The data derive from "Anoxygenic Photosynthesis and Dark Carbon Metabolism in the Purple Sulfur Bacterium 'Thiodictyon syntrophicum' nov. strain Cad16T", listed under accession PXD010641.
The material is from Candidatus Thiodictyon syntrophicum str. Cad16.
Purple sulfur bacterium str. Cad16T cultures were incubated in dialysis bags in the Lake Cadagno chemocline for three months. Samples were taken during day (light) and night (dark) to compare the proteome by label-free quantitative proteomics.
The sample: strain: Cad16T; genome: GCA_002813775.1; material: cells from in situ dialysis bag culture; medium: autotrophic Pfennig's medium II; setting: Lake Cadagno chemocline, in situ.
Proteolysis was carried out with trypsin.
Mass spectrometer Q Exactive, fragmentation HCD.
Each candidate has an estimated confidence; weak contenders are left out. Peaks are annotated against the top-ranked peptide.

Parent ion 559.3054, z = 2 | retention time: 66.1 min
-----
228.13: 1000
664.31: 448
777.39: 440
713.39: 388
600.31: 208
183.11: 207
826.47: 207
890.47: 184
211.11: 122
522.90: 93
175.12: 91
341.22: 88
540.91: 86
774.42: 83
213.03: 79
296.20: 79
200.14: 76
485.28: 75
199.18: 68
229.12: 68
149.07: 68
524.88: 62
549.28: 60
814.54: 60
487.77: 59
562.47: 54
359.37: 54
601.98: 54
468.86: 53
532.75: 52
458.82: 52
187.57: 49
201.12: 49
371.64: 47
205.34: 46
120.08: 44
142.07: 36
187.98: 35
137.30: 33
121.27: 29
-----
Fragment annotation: 175.12 is y1 +R; 549.28 is y4 +M[Oxidation]LN; 664.31 is y5 +D; 777.39 is y6 +L; 890.47 is y7 +I; 228.13 is b2 +LN; 341.22 is b3 +I; 485.28 is y4-CH4SO; 600.31 is y5-CH4SO; 713.39 is y6-CH4SO; 826.47 is y7-CH4SO; 211.11 is b2-NH3; 200.14 is a2; 201.12 is int LD-CO; 229.12 is int LD
Likeliest peptide: LNILDM[Oxidation]LNR
Estimated confidence: 0.99
Modified residues: oxidation on M6
Explained intensity: 69%
Bond coverage: 5 of 8
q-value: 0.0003